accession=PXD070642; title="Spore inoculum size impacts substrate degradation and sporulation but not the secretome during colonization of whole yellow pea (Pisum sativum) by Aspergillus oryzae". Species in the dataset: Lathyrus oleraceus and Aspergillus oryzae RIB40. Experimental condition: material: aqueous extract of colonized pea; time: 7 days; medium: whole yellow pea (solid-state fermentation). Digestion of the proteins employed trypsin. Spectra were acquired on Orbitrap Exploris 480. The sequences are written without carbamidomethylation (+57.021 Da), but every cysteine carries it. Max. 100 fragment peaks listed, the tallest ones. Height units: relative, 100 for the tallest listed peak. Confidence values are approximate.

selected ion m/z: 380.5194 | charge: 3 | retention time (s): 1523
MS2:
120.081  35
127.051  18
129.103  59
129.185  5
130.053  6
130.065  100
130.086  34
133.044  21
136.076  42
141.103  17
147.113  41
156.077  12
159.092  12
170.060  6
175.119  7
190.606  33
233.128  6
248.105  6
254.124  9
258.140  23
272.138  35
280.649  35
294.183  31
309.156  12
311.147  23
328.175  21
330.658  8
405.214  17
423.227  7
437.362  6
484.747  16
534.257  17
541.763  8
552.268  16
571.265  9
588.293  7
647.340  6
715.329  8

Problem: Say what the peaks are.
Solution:
* 147.113 = y1
* 294.183 = y2
* 423.227 = y3
* 552.268 = y4
* 715.329 = y5
* 484.747 = y7++
* 541.763 = y8++
* 328.175 = b3
* 588.293 = b5
* 129.103 = y1-H2O
* 130.086 = y1-NH3
* 405.214 = y3-H2O
* 534.257 = y4-H2O
* 311.147 = b3-NH3
* 156.077 = b3-NH3++
* 571.265 = b5-NH3
* 120.081 = imm F
* 136.076 = imm Y

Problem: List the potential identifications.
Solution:
* GNRPYEEFK, probability 99%

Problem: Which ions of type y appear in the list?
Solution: y1, y2, y3, y4, y5, y7 and y8.

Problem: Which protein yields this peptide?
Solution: DNA, SC005 (AO090005000385, Q2USL0, Aspergillus oryzae), residues 129 to 137.

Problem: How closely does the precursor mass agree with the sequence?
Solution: m/z (calc) = 380.5209; error = -3.8 ppm.